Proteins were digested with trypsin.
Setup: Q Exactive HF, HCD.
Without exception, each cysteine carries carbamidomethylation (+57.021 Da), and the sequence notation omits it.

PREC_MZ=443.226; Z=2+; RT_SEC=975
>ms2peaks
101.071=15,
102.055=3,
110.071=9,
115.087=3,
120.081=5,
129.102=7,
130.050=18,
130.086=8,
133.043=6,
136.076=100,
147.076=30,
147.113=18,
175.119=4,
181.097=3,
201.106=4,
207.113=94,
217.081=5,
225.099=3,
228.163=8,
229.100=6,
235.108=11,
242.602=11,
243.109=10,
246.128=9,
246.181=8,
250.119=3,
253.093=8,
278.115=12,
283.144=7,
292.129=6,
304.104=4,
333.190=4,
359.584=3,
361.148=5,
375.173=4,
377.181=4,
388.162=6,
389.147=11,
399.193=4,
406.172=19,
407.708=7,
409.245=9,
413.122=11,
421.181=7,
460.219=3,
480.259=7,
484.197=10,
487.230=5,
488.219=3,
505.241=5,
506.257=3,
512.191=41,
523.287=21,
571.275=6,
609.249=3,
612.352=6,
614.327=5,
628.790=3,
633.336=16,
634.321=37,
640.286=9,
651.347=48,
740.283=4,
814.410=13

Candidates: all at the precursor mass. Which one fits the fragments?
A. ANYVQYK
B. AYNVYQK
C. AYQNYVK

Selected: C, AYQNYVK. Looking at matched b and y ions, we get 3 for A, 5 for B and 8 for C.

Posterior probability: 99%
Ions assigned:
| m/z | ion |
|---|---|
| 136.08 | Y immonium |
| 207.11 | a(2) |
| 651.35 | y(5) |
| 634.32 | y(5)-NH3 |
| 523.29 | y(4) |
| 406.17 | int YQN |
| 147.11 | y(1) |
| 101.07 | Q immonium |
| 814.41 | y(6) |
| 235.11 | b(2) |
| 243.11 | int QN |
| 409.25 | y(3) |
| 246.18 | y(2) |
| 130.09 | y(1)-NH3 |
| 129.10 | y(1)-H2O |
| 407.71 | y(6)^2 |
| 292.13 | int YQ |
| 505.24 | int QNYV |
| 377.18 | int NYV |
| 399.19 | y(6)-NH3^2 |
| 506.26 | y(4)-NH3 |
Probable co-eluting peptide: HDCVPMQ (2+, m/z 443.68): y(1) 147.08, b(2) 253.09, y(2) 278.12, y(3) 375.17, b(3) 413.12, b(4) 512.19, b(5) 609.25, b(6) 740.28